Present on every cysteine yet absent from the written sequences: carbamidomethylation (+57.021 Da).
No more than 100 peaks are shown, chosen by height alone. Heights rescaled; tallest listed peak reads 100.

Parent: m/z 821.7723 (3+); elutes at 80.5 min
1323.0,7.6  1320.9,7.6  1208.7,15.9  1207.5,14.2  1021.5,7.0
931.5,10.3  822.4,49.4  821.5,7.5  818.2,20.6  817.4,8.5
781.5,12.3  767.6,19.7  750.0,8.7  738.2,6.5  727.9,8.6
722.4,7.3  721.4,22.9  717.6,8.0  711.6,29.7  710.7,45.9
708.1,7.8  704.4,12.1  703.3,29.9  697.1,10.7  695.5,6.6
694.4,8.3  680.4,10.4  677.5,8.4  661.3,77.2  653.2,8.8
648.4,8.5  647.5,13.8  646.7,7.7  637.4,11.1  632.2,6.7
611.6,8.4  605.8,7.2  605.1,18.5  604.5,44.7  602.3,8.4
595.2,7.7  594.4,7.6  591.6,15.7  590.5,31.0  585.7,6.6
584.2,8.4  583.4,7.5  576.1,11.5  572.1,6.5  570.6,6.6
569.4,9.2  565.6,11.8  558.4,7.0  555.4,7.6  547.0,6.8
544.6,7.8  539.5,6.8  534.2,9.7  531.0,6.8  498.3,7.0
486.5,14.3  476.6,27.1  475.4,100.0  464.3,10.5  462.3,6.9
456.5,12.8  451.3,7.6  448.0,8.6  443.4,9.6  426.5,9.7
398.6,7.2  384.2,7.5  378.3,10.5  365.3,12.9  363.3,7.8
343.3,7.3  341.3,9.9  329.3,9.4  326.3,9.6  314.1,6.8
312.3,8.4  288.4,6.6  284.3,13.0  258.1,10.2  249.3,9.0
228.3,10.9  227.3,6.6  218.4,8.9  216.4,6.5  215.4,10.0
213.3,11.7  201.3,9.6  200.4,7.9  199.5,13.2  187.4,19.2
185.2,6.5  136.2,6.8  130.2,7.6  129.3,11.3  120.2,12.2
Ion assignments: y3 +CAK = 378.3, y4 +P = 475.4, y5 +D = 590.5, y6 +I = 703.3, y7 +N(+0.98) = 818.2, y8 +I = 931.5, b5 = 583.4, b6 +P = 680.4, b9 +ELV = 1021.5, b11 +EG = 1207.5, b11++ = 604.5, b12++ +L = 661.3, b13++ +V = 710.7, b3-H2O = 314.1, y5 13C = 591.6, y6 13C = 704.4
Interpretation: FALNHPELVEGLVLIN(+0.98)IDPCAK - 70%; FALN(+0.98)HPELVEGLVLINIDPCAK - 15%
Source protein: Protein NDRG3 (Ndrg3, Q9QYF9); Neutral mass: 2462.295 Da

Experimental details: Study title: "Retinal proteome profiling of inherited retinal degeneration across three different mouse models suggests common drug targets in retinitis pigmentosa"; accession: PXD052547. The sample was prepared from Mus musculus. Digest: trypsin. Acquisition details: instrument Orbitrap Fusion Lumos, fragmentation HCD. Fragments were measured at unit resolution, so match them within 0.5 m/z.